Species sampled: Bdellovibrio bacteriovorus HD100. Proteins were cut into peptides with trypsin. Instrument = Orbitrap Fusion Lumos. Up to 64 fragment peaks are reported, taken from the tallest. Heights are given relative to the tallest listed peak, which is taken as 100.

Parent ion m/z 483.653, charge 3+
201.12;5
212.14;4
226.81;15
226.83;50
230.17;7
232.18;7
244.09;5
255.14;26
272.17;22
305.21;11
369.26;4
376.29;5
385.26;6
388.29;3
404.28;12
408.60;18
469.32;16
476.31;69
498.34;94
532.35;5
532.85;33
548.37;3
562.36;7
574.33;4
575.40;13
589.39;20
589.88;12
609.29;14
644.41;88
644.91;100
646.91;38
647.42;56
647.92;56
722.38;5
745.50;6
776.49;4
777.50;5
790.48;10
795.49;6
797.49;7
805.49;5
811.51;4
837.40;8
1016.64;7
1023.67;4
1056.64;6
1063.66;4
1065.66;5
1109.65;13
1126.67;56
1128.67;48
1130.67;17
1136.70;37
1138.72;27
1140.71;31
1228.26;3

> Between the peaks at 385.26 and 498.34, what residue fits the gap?
The match is leucine or isoleucine (L/I): gap 113.08, residue mass 113.08.

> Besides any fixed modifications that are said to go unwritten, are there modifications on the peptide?
Yes. Mods: a TMTpro tag on the N-terminus and a TMTpro tag on K2.

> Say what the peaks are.
y(2) +PR 272.17
y(3) +L 385.26
y(4) +L 498.34
b(1) +(+304.21)-V 404.28
b(3)²⁺ +K(+304.21)D 476.31
b(4)²⁺ +L 532.85
b(5)²⁺ +L 589.39
y(2)-NH3 255.14
a(1) 376.29
whole tag 305.21

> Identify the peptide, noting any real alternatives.
1) (+304.21)-VK(+304.21)DLLPR (good)

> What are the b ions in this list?
b1, b3, b4 and b5.

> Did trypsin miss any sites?
1 skipped, after K2.

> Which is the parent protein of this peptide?
Amine oxidase, flavin-containing (Bd2540, Q6MK71), residues 152 to 158.